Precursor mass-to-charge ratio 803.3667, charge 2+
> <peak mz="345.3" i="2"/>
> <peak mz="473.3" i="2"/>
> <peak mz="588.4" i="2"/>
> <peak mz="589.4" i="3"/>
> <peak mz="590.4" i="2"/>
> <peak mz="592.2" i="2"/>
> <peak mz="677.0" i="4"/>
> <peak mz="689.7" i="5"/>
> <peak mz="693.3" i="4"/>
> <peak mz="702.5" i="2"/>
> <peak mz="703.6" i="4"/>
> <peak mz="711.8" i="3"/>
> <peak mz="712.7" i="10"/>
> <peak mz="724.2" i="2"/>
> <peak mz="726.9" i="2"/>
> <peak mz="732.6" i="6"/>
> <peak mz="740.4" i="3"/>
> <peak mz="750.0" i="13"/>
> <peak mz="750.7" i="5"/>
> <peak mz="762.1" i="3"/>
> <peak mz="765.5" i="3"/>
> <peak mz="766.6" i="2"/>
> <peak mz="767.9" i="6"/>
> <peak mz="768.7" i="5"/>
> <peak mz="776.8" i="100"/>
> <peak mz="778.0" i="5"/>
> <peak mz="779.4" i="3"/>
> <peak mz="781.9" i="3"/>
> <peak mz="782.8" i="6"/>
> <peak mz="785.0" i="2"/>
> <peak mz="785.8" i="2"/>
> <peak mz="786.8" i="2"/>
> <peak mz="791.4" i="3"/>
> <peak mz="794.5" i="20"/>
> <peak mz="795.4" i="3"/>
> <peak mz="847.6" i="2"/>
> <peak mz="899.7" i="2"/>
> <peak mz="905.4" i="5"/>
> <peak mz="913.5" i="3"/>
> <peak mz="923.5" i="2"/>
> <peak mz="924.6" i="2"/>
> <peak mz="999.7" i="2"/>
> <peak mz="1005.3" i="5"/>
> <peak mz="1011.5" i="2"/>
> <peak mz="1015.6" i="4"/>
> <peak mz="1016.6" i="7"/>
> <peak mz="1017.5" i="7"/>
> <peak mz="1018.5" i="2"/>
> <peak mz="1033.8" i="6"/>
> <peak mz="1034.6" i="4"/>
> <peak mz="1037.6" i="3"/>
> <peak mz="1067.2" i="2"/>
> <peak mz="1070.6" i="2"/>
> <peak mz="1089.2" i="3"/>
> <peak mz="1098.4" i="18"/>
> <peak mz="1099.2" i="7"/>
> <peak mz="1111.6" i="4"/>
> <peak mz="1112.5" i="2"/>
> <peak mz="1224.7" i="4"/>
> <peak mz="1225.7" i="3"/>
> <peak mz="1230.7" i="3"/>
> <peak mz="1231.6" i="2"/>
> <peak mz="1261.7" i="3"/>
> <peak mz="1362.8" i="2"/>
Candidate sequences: {"DLFC[+57.0215]FETGYQTPK": "99%"}
Theoretical neutral mass: 1604.7181 Da; Error: +0.5 ppm; Intensity explained: 9%; Precursor neutral mass: 1604.719 Da; Residues whose order the peaks leave open: D1-F3, E6-T7, G8-Y9, P12-K13
Fragment assignments:
mz,ion
905.4,y8-H2O+
693.3,y6+
1261.7,b10+
1230.7,y10+
913.5,b7+
1070.6,y9+
923.5,y8+
1362.8,b11+
1231.6,y10+ 13C
473.3,y4+
345.3,y3+
924.6,y8+ 13C

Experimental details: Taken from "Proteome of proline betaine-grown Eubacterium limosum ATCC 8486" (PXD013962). This one is from Eubacterium limosum. Anaerobic cultures harvested at OD600 0.45; cryogrinding, RIPA and urea/thiourea lysis, TCA precipitation, trypsin digestion; 2D LC (high-pH C18, 8 fractions, then low-pH C18) on Orbitrap Fusion with CID/ETD ion-trap MS2. Experimental condition: strain: ATCC 8486; material: cells; medium: defined medium with 50 mM proline betaine; treatment: growth substrate proline betaine. Digest: trypsin. Run on Orbitrap Fusion. Fragment m/z values are accurate only to about 0.5.